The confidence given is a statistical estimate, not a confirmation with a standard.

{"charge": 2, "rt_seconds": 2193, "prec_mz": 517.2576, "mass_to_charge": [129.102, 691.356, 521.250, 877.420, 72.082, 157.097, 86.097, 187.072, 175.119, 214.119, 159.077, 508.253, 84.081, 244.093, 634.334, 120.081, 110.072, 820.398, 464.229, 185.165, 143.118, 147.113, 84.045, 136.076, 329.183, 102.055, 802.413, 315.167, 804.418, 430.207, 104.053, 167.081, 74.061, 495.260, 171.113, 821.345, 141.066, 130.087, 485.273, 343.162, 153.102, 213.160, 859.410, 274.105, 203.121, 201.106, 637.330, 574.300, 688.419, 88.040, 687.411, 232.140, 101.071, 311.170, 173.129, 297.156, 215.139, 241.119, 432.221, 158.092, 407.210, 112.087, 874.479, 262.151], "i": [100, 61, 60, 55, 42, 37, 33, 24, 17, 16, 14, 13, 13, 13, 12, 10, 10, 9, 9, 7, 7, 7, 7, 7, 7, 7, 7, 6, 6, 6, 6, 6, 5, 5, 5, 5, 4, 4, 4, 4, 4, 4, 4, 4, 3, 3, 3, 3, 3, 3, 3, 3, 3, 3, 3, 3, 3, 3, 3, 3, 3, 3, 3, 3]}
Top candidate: GVGEGLGGTMR
Confidence: secure
Close rivals: none
Bonds covered: 8 of 10 | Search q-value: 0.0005 | Source protein: CTP synthase (pyrG, A0ABX6EKM1) | Precursor neutral mass: 1032.501 Da | Order taken from the database: G1-V2, T9-M10
Fragment annotation: 72.08 is imm(V), 74.06 is imm(T), 84.05 is imm(E-H2O), 86.10 is imm(L/I), 102.06 is imm(E), 104.05 is imm(M), 112.09 is imm(R-NH3), 129.10 is a2, 141.07 is int. GT-H2O, 143.12 is int. GL-CO, 157.10 is b2, 158.09 is y1-NH3, 159.08 is int. GT, 171.11 is int. GL, 175.12 is y1, 187.07 is int. GE, 214.12 is b3, 244.09 is int. GEG, 315.17 is a4, 329.18 is int. LGGT, 343.16 is b4, 407.21 is y3, 430.21 is y9-H2O²⁺, 464.23 is y4, 495.26 is b6-H2O, 508.25 is precursor-H2O²⁺, 521.25 is y5, 634.33 is y6, 691.36 is y7, 820.40 is y8, 877.42 is y9

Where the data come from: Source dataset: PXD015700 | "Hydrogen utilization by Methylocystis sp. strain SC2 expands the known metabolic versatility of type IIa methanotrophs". Organism of origin: Methylocystis hydrogenophila. Experimental condition: strain: SC2; material: cells. Digestion was done with trypsin. Acquisition was done on Q Exactive.